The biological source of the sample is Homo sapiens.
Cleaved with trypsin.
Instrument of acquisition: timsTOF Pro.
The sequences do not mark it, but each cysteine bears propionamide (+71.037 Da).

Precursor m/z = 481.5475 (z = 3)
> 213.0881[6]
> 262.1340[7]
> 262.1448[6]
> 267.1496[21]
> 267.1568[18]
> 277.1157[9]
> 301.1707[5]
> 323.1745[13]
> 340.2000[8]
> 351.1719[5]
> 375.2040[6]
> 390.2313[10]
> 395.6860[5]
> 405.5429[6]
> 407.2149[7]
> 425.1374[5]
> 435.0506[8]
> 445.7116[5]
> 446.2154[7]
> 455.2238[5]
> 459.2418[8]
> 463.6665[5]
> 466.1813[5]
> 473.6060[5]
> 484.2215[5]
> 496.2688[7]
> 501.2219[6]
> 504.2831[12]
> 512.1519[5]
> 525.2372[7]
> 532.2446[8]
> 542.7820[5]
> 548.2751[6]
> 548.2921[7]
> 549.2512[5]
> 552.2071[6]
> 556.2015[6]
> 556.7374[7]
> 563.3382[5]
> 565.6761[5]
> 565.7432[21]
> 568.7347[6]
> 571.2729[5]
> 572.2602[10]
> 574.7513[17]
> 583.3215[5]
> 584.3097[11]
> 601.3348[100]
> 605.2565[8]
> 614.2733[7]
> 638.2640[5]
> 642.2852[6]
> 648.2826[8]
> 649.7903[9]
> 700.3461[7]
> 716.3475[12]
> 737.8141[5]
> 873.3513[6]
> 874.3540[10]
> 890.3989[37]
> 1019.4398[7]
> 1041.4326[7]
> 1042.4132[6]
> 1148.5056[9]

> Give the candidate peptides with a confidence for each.
FFEECDPNKDK - very strong, 99%

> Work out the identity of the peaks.
601.33,y5
890.40,y7
267.15,a2
565.74,y9-H2O++
574.75,y9++
716.35,y6
504.28,y4
584.31,y5-NH3
390.23,y3
1148.51,y9
648.28,y10++
340.20,int PNK
1019.44,y8
501.22,y8-H2O++
213.09,int DP
262.14,y2
445.71,y7++
455.22,int DPNK
583.32,y5-H2O
301.17,y5++